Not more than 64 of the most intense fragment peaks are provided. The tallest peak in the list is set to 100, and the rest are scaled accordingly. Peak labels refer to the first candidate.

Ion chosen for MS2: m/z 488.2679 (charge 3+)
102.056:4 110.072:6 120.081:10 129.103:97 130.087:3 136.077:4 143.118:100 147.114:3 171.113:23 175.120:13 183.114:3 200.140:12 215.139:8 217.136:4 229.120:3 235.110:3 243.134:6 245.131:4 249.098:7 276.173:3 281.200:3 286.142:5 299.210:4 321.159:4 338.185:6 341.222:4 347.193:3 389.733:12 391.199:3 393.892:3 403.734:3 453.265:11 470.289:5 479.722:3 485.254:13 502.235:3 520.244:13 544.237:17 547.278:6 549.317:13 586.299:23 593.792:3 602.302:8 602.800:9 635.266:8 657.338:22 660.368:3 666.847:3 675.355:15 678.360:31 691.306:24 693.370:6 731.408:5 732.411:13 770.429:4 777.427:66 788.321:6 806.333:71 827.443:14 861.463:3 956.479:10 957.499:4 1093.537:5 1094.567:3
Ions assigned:
- y1 +R, 175.120
- y2 +Y, 338.185
- y3 +F, 485.254
- y3++, 243.134
- y4 +T, 586.299
- y5 +A, 657.338
- y6 +L, 770.429
- y7 +G, 827.443
- y8 +E, 956.479
- y9 +H, 1093.537
- y9++, 547.278
- y11++ +KQ, 675.355
- b6, 693.370
- b6++, 347.193
- b7++ +L, 403.734
- y2-NH3, 321.159
- y10-H2O++, 602.302
- y10-NH3++, 602.800
- y11-NH3++, 666.847
- Imm-E, 102.056
- Imm-H, 110.072
- Imm-F, 120.081
- Imm-Y, 136.077
Call: IKQHEGLATFYR
Match probability: 99%
Modifications: none; Formula: C67H103N19O18; Theoretical neutral mass: 1461.7728 Da; Precursor error: +6.2 ppm; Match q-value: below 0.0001; Order not shown by the fragments: K2-Q3
Likely interfering peptide: AKVEFNIR (2+, m/z 488.79): b2 200.140, b3 299.210, y4 549.317, y5 678.360, y6 777.427

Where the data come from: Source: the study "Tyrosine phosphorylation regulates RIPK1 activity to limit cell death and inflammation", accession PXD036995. organism=Homo sapiens. The sample: strain: HEK293T; material: cells; genotype: overexpression of Flag-tagged human RIPK1; treatment: anti-Flag pull-down of Flag-RIPK1; extract: anti-Flag immunoprecipitate, in-gel tryptic digest. Proteins were proteolysed with trypsin. Which instrument and fragmentation? Orbitrap Fusion and HCD.